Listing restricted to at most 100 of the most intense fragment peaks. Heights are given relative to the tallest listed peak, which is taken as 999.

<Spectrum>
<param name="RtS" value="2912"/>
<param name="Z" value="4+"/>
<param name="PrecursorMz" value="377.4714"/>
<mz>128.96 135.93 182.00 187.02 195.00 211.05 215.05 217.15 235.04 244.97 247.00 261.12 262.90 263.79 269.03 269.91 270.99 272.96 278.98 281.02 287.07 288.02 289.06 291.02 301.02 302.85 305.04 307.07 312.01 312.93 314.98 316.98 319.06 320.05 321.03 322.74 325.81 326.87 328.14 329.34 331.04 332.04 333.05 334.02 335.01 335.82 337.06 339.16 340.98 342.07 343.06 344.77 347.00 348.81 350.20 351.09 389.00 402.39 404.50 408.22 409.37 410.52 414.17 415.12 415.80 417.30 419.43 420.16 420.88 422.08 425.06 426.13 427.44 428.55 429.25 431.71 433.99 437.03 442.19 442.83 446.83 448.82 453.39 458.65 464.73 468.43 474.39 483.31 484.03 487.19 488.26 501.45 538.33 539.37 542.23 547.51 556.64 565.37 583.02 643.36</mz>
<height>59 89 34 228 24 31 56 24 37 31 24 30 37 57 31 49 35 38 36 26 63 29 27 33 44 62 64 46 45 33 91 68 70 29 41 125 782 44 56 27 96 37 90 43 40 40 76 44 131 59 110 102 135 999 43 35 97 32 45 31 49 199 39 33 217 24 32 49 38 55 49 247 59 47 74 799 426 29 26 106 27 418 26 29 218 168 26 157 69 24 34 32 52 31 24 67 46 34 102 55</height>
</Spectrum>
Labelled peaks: 325.81 y(5)++; 433.99 y(7)++; 483.31 y(8)++; 322.74 y(8)+++; 583.02 y(10)++; 389.00 y(10)+++; 431.71 y(11)+++; 464.73 y(12)+++; 215.05 b(2); 343.06 b(3); 442.83 b(12)+++; 187.02 a(2); 135.93 imm. Y
Hits:
1. DVKAKVSEIRKAY: 99%
Elemental formula: C67H115N19O20
Calculated mass: 1505.8566 Da
Mass error: -0.1 ppm
Matched intensity: 36%
Bonds covered: 7 of 12
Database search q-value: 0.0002
Protein match: Uncharacterized calcium-binding protein C800.10c (SPBC800.10c, Q9HGL2)
Residues: 535-547
Order not fixed by the main ion series: A4-K5, S7-E8, I9-A12

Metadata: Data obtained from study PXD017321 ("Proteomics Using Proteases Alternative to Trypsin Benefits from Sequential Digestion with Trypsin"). The sample under study is from Schizosaccharomyces pombe OY26. For these measurements the instrument was LTQ Orbitrap Elite and fragmentation was done by CID. The fragment scans are low resolution (about ±0.5 m/z).